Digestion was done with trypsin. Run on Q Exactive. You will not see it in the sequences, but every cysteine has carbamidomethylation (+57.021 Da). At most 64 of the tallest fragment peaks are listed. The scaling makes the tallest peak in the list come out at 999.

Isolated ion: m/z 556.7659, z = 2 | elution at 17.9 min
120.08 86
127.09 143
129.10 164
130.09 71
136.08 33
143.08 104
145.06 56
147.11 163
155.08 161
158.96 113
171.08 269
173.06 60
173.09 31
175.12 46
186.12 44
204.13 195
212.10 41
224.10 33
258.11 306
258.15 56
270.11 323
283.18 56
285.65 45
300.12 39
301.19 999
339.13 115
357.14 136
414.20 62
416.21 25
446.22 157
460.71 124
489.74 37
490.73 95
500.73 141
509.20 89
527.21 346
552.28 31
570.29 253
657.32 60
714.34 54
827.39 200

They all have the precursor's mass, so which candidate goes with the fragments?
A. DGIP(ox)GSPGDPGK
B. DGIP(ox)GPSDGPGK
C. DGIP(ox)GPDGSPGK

A, sequence DGIP(ox)GSPGDPGK.

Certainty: strong, 90%
Assignments:
y3	301.19
int P(ox)GSPGD	527.21
int PGD	270.11
int P(ox)GS	258.11
int P(ox)G	171.08
y6	570.29
y9	827.39
y2	204.13
y1-H2O	129.10
y1	147.11
int PG	155.08
int PG-CO	127.09
int SPGD	357.14
int P(ox)G-CO	143.08
y1-NH3	130.09
y9++	414.20
b2	173.06
y7	657.32
a3	258.15
y3-H2O	283.18
a2	145.06
y8	714.34
y6++	285.65
y2-H2O	186.12
y6-H2O	552.28
y4	416.21